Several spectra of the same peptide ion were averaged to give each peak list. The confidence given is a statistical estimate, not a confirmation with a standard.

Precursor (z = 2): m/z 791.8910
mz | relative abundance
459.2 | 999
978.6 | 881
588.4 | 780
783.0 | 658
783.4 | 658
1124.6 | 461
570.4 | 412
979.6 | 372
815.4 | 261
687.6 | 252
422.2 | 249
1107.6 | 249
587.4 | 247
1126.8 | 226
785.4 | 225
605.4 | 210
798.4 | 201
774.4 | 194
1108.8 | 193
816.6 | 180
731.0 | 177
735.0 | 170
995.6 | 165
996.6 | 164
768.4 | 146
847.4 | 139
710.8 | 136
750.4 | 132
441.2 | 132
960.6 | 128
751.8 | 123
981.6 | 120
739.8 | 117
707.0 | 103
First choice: EINTFYQVEPNTK - high
Calculated mass: 1581.7675 Da
Matched intensity: 66%
Stretches of unproven order: E1-F5, P10-K13
Peak annotations: b4-NH3 441.2; y4 459.2; y5-H2O 570.4; b5-H2O 587.4; y5 588.4; b5 605.4; y6 687.6; b6-H2O 750.4; b6 768.4; precursor-H2O++ 783.0; y7 815.4; y8-H2O 960.6; y8 978.6; y8 isotope 979.6; b8 995.6; b9-NH3 or y9-H2O 1107.6; b9 1124.6

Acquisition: Origin (species): Danio rerio. Fragmentation used: CID. The fragment scans are low resolution (about ±0.5 m/z).